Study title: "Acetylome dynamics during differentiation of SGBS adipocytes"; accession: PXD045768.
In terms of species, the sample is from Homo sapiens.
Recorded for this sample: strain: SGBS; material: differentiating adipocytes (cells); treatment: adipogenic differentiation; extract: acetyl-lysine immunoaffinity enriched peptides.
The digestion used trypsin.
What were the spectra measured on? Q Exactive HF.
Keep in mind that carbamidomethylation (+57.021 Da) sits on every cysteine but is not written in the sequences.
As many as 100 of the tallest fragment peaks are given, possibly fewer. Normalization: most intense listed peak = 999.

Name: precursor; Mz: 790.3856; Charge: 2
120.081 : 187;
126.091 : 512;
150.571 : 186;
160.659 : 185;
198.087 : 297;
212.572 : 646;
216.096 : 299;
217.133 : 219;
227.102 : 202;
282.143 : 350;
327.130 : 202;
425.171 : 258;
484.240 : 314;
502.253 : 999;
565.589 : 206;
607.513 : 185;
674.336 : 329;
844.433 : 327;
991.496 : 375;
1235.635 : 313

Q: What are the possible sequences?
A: QSEPFFK[Acetyl]ATPEEK
Reliability: confident, 99%
Other possibilities: none

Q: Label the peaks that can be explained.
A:
  502.25 y4
  674.34 y6
  844.43 y7
  991.50 y8
  1235.64 y10
  216.10 b2
  484.24 y4-H2O
  198.09 b2-H2O
  327.13 b3-H2O
  425.17 b4-NH3
  227.10 int. EP
  120.08 Imm-F
  126.09 Imm-K(ac)-NH3